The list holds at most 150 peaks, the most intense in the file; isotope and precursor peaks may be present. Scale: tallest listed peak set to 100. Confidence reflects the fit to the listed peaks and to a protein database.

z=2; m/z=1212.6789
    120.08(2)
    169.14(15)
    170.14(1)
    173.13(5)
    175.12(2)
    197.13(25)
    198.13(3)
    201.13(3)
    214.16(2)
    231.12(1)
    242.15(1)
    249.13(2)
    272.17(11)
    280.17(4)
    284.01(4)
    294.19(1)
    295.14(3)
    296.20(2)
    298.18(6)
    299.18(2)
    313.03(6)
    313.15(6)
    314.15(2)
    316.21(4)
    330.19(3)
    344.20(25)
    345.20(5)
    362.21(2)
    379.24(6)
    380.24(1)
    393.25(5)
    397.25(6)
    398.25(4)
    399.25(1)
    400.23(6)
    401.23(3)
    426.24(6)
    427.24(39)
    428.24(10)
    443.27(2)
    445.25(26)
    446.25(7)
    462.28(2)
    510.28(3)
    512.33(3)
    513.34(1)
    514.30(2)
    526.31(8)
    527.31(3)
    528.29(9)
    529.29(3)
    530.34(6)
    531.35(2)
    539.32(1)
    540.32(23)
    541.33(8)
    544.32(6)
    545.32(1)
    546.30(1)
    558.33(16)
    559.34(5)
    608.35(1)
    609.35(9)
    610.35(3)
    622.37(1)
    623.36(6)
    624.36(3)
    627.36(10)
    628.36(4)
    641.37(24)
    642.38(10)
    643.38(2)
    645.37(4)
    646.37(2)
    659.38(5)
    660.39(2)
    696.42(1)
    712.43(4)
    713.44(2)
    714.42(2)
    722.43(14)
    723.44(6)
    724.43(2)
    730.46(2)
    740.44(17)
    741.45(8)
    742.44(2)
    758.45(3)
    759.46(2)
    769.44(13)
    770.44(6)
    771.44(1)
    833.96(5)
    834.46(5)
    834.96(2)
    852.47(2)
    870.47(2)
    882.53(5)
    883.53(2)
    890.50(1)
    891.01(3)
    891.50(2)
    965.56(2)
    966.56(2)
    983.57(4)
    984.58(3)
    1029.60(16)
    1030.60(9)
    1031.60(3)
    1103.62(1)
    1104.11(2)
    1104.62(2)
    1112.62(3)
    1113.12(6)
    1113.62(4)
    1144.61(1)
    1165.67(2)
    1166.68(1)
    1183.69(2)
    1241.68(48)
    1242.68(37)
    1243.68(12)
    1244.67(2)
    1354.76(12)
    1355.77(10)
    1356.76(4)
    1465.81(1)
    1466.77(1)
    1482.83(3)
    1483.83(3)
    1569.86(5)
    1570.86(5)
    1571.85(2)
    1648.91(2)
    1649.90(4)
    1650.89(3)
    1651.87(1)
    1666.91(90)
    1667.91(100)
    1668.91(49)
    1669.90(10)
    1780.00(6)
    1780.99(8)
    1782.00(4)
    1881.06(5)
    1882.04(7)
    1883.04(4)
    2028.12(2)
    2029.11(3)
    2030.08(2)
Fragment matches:
m/z 175.12: y1 +R
m/z 272.17: y2 +P
m/z 400.23: y3 +Q
m/z 528.29: y4 +Q
m/z 641.37: y5 +L
m/z 769.44: y7 +GA
m/z 882.53: y8 +L
m/z 1029.60: y9 +F
m/z 1144.61: y10 +D
m/z 1241.68: y11 +P
m/z 1354.76: y12 +L
m/z 1482.83: y13 +Q
m/z 1569.86: y14 +S
m/z 1666.91: y15 +P
m/z 833.96: y15^2+
m/z 1780.00: y16 +L
m/z 890.50: y16^2+
m/z 1881.06: y17 +T
m/z 2028.12: y18 +F
m/z 1112.62: y20^2+ +PV
m/z 201.13: b2 +TV
m/z 298.18: b3 +P
m/z 397.25: b4 +V
m/z 544.32: b5 +F
m/z 645.37: b6 +T
m/z 758.45: b7 +L
m/z 1183.69: b11
m/z 1465.81: y13-17
m/z 1648.91: y15-18
m/z 1649.90: y15-17
m/z 1103.62: y20-18^2+
m/z 1104.11: y20-17^2+
m/z 280.17: b3-18
m/z 379.24: b4-18
m/z 526.31: b5-18
m/z 627.36: b6-18
m/z 740.44: b7-18
m/z 1165.67: b11-18
m/z 173.13: a2
m/z 169.14: internal VP-28
m/z 197.13: internal VP
m/z 214.16: internal QL-28
m/z 231.12: internal FT-18
m/z 242.15: internal QL
m/z 249.13: internal FT
m/z 295.14: internal PSQ-18
m/z 296.20: internal VPV
m/z 313.15: internal PSQ
m/z 344.20: internal PVF
m/z 362.21: internal FTL
m/z 426.24: internal LPSQ
m/z 443.27: internal VPVF
m/z 445.25: internal PVFT
m/z 558.33: internal PVFTL
m/z 120.08: imm(F)
m/z 170.14: internal VP-28 isotope
m/z 198.13: internal VP isotope
m/z 299.18: b3 isotope
m/z 314.15: internal PSQ isotope
m/z 345.20: internal PVF isotope
m/z 380.24: b4-18 isotope
m/z 446.25: internal PVFT isotope
m/z 527.31: b5-18 isotope
m/z 529.29: y4 isotope
m/z 545.32: b5 isotope
m/z 559.34: internal PVFTL isotope
m/z 628.36: b6-18 isotope
m/z 642.38: y5 isotope
m/z 643.38: y5 2nd isotope
m/z 646.37: b6 isotope
m/z 741.45: b7-18 isotope
m/z 759.46: b7 isotope
m/z 770.44: y7 isotope
m/z 771.44: y7 2nd isotope
m/z 834.46: y15^2+ isotope
m/z 834.96: y15^2+ 2nd isotope
m/z 883.53: y8 isotope
m/z 891.01: y16^2+ isotope
m/z 891.50: y16^2+ 2nd isotope
m/z 1030.60: y9 isotope
m/z 1031.60: y9 2nd isotope
m/z 1104.62: y20-17^2+ isotope
m/z 1113.12: y20^2+ isotope
m/z 1113.62: y20^2+ 2nd isotope
m/z 1166.68: b11-18 isotope
m/z 1242.68: y11 isotope
m/z 1243.68: y11 2nd isotope
m/z 1244.67: y11 3rd isotope
m/z 1355.77: y12 isotope
m/z 1356.76: y12 2nd isotope
m/z 1483.83: y13 isotope
m/z 1570.86: y14 isotope
m/z 1571.85: y14 2nd isotope
m/z 1667.91: y15 isotope
m/z 1668.91: y15 2nd isotope
m/z 1669.90: y15 3rd isotope
m/z 1780.99: y16 isotope
m/z 1782.00: y16 2nd isotope
m/z 2029.11: y18 isotope
Call: TVPVFTLPSQLPDFLGALQQPR
Posterior probability: 99%
Other possibilities: none close
Modified residues: none
Elemental formula: C113H178N28O31
Calculated monoisotopic mass: 2423.3213 Da
Matched intensity: 79%

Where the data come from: Origin (species): Homo sapiens. Digest: trypsin. Method used for fragmentation: HCD.